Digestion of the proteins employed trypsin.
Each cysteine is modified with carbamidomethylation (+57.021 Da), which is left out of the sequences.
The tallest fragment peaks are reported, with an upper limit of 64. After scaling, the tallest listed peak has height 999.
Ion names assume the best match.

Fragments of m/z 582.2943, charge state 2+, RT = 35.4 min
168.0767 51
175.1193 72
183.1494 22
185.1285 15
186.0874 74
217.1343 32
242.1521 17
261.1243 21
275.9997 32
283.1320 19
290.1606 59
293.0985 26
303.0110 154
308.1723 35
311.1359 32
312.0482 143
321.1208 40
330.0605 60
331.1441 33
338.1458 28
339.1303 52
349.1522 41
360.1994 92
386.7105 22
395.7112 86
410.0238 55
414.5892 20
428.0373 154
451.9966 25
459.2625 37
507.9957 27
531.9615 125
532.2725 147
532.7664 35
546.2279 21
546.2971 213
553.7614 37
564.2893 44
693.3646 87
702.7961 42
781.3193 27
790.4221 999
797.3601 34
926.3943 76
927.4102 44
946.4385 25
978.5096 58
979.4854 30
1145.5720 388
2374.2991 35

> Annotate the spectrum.
- 168.0767: b2-H2O
- 175.1193: y1
- 186.0874: b2
- 360.1994: y3
- 386.7105: y7-H2O(2+)
- 395.7112: y7(2+)
- 459.2625: y4
- 546.2971: y5
- 693.3646: y6
- 790.4221: y7
- 978.5096: y9

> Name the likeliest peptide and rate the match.
1. QGSTPFSVGQR (firm)

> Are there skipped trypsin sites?
Zero.

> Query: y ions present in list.
y1, y3, y4, y5, y6, y7 and y9.

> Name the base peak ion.
Peak at m/z 790.4221, assigned y7: the last 7 residues (PFSVGQR), charge 1+.